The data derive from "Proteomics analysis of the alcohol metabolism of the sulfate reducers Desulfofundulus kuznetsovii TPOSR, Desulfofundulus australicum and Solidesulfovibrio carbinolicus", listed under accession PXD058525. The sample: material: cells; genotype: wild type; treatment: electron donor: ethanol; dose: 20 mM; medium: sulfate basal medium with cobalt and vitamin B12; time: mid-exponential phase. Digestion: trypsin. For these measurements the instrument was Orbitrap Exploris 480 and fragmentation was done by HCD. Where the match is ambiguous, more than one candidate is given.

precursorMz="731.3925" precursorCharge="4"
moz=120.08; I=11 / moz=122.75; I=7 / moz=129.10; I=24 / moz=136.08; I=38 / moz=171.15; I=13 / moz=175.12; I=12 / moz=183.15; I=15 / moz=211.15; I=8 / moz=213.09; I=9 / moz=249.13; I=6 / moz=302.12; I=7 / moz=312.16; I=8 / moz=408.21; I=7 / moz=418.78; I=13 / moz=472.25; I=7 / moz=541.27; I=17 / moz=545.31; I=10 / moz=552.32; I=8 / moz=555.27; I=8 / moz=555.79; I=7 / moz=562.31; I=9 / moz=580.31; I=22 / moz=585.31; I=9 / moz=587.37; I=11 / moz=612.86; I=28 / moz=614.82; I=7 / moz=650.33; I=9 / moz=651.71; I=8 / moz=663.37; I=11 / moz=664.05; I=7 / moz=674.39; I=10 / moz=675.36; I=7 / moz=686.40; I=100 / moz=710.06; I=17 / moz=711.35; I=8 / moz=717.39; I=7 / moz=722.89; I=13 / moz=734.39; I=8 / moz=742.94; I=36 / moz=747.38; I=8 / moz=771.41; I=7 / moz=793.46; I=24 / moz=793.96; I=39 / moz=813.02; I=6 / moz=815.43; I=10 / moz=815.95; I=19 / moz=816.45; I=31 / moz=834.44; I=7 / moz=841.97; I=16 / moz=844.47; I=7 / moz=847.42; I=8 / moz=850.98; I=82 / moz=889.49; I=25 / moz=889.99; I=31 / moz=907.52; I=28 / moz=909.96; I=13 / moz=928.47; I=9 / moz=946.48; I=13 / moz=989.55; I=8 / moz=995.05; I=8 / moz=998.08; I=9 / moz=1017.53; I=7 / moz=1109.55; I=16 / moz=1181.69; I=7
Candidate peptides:
  ESLHLPGPDYLDTIFTATDRPVPVIR | 90%
Modifications: none
Calculated mass: 2921.5287 Da
Error: +4.2 ppm
Intensity explained: 53%
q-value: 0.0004
Residues whose order the peaks leave open: E1-L5, P6-G7, P8-Y10, T16-D19, R20-I25
Annotation:
120.08 → immonium F
136.08 → immonium Y
175.12 → y1
183.15 → internal LP-CO
211.15 → internal LP
213.09 → internal PD
249.13 → internal FT
312.16 → b3-H2O
418.78 → y7^2
552.32 → a5
555.27 → b10^2
562.31 → b5-H2O
580.31 → b5
612.86 → y11^2
686.40 → y12^2
734.39 → b7
742.94 → y13^2
793.46 → y14^2
793.96 → y14^2 M+1
841.97 → y15-H2O^2
850.98 → y15^2
907.52 → y16^2